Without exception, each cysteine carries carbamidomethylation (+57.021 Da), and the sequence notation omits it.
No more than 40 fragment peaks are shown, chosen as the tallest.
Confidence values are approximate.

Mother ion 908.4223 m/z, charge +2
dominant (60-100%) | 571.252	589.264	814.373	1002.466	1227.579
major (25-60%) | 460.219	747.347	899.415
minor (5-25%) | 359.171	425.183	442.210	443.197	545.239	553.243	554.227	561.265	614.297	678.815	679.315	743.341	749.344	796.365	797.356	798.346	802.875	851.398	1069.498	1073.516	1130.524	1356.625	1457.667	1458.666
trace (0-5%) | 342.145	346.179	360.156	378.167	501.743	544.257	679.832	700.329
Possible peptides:
1. NPFTEPGAPGTPECVSR: very strong, 99%
Modifications: only the fixed ones
Chemical formula: C77H118N22O27S
Calculated monoisotopic mass: 1814.8257 Da
Error: +2.4 ppm
Bonds covered: 9 of 16
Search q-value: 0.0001
Observed mass: 1814.830 Da
Annotated peaks: y12 1227.579; b5 589.264; b5-H2O 571.252; y9 1002.466; b8 814.373; y6 747.347; parent-H2O^2 899.415; b4 460.219; y16^2 851.398; y13 1356.625; y12^2 614.297; b3 359.171; b8-NH3 797.356; a5 561.265; b8-H2O 796.365; y14 13C 1458.666; y14 1457.667; y10 1073.516; b4-H2O 442.210; b7 743.341; y15^2 802.875; y11 1130.524; b4-NH3 443.197; y13^2 13C 679.315; y13^2 678.815; b11 1069.498; b3-NH3 342.145; FTE-H2O internal 360.156; PFT internal 346.179; FTE internal 378.167; y9^2 501.743

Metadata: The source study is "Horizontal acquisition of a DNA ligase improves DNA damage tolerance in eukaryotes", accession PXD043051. Origin (species): Adineta vaga. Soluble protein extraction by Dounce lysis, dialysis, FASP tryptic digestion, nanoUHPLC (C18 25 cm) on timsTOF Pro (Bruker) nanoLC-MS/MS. Recorded for this sample: material: whole animal soluble protein extract. Enzyme used for proteolysis: trypsin. Instrument for these spectra: timsTOF Pro.